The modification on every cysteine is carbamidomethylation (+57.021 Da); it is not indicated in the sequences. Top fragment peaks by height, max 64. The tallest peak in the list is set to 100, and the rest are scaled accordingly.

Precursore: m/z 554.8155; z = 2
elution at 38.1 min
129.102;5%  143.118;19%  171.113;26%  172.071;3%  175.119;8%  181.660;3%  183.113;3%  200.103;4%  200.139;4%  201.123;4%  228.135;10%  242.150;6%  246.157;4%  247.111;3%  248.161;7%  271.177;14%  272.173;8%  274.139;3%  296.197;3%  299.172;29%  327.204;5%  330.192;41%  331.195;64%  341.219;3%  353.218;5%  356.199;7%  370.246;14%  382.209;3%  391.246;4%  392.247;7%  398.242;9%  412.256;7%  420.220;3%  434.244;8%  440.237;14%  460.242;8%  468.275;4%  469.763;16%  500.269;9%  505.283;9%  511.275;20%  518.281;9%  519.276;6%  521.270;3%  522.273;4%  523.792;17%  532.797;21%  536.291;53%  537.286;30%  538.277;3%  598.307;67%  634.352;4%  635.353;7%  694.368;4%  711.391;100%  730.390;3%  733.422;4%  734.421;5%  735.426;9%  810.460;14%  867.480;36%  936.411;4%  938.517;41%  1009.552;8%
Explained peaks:
- y1, 175.119
- y2, 246.157
- y4, 440.237
- y5, 511.275
- y6, 598.307
- y7, 711.391
- y7²⁺, 356.199
- y8, 810.460
- y9, 867.480
- y9²⁺, 434.244
- y10, 938.517
- y10²⁺, 469.763
- y11, 1009.552
- y11²⁺, 505.283
- b2, 171.113
- b3, 242.150
- b4, 299.172
- b5, 398.242
- y7-NH3, 694.368
- a2, 143.118
- a4, 271.177
- a5, 370.246
- int(LS-H2O), 183.113
- int(AAG), 200.103
- int(LS), 201.123
- int(AGV), 228.135
- int(AGVL), 341.219
Sequence: VAAGVLSAGHAR
Estimated confidence: confident, 99%
Modifications: none
Chemical formula: C47H81N17O14
Monoisotopic mass: 1107.6149 Da
Bond coverage: 10 of 11
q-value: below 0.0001
Source protein: Probable chromosome-partitioning protein ParB (parB, P9WIJ9)
Residues: 211-222
Precursor neutral mass: 1107.616 Da

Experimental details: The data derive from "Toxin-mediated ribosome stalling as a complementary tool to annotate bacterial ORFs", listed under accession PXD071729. Species of origin: Mycobacterium tuberculosis H37Rv. Proteins were digested with trypsin. Instrument used: Orbitrap Eclipse.